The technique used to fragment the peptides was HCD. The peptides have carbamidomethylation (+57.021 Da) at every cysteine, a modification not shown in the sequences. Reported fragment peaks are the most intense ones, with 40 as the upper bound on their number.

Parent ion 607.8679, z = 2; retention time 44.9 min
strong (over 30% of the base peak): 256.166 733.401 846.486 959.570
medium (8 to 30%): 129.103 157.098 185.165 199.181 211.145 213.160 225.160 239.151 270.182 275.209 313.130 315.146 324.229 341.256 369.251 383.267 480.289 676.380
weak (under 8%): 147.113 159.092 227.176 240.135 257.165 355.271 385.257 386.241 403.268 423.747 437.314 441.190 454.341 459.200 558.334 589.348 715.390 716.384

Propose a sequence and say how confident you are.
{"VGVLLGSWQKK": "99%"}

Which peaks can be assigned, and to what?
129.10 a2, 147.11 y1, 157.10 b2, 159.09 imm W, 185.17 VL-CO internal, 199.18 LL-CO internal, 213.16 VL internal, 227.18 LL internal, 256.17 b3, 270.18 GVL internal, 275.21 y2, 315.15 WQ internal, 341.26 a4, 369.25 b4, 383.27 GVLL internal, 385.26 y3-H2O, 386.24 y3-NH3, 403.27 y3, 423.75 y7^2, 459.20 GSWQ internal, 480.29 y8^2, 558.33 y10^2, 589.35 y4, 676.38 y5, 715.39 y6-H2O, 733.40 y6, 846.49 y7, 959.57 y8

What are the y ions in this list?
y1, y2, y3, y4, y5, y6, y7, y8 and y10.

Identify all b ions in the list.
b2, b3 and b4.

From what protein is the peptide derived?
26S proteasome non-ATPase regulatory subunit 7 (PSMD7, P51665), residues 36 to 46.